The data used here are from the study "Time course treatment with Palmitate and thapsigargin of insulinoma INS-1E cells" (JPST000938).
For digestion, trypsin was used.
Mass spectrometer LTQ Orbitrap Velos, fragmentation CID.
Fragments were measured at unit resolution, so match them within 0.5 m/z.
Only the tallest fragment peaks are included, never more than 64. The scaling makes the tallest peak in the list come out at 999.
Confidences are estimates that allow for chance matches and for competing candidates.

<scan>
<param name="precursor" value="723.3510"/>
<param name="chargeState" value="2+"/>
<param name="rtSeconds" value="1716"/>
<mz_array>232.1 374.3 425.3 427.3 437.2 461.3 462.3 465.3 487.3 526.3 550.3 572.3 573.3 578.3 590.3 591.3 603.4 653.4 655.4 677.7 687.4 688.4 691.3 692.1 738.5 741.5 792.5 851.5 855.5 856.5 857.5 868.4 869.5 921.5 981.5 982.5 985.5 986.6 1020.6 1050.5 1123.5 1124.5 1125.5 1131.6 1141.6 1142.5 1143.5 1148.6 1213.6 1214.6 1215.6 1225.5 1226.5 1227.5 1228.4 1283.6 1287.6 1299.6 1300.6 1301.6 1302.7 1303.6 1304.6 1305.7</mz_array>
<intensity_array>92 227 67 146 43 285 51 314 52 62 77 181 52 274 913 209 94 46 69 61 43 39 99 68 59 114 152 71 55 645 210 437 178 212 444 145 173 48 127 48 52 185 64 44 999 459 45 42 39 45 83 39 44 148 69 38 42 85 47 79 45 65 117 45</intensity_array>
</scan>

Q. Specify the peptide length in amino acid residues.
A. 9 residues in total.

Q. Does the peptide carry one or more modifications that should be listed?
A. Yes, list an iTRAQ 8-plex tag on the N-terminus and carbamidomethylation on C1.

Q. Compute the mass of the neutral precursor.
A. 1444.687 Da, obtained as 2 × (m/z − 1.00728).

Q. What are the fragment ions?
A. y2 at 232.1, a1 at 437.2, y4 at 461.3, y4+i at 462.3, b1 at 465.3, a2 at 550.3, y5-H2O at 572.3, b2 at 578.3, y5 at 590.3, y5+i at 591.3, y6-H2O at 687.4, b3 at 741.5, b4 at 856.5, b4+i at 857.5, y7 at 868.4, y7+i at 869.5, y8 at 981.5, y8+i at 982.5, b5 at 985.5, b5+i at 986.6, b7 at 1214.6

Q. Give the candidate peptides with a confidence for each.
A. (itraq8)-C(cam)IYDETQGR (99%)

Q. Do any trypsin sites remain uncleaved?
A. No missed cleavages.